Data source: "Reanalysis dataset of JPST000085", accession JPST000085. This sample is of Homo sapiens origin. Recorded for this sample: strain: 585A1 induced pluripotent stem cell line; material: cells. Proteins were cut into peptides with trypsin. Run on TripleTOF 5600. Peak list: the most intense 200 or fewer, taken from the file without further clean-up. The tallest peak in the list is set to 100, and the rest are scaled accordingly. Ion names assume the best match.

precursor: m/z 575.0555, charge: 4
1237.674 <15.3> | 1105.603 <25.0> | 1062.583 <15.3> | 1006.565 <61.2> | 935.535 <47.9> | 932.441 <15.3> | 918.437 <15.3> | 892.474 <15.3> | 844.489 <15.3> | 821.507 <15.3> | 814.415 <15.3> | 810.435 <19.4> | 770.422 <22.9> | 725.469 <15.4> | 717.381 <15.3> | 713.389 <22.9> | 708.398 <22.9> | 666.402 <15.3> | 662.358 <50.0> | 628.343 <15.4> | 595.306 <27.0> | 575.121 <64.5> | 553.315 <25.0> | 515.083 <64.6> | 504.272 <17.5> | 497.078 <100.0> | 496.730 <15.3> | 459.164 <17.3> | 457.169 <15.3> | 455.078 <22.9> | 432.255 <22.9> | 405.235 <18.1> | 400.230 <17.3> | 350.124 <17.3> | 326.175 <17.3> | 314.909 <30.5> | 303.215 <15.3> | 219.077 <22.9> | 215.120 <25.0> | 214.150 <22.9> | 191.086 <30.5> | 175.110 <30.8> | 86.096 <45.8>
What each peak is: 303.215 = y2, 432.255 = y3, 708.398 = y5, 935.535 = y7, 1006.565 = y8, 553.315 = y9(2+), 662.358 = y11(2+), 810.435 = b7-NH3, 405.235 = b7-H2O(2+), 86.096 = imm L/I
Possible sequences:
* (-17.03)-QIKPYTLM(+15.99)SMVANLLYEKR (highly likely)
Modifications: cyclisation to pyroglutamate on the N-terminus and oxidation on M8; Elemental formula: C104H169N25O29S2; Error: -1.3 ppm; Share of listed intensity explained: 29%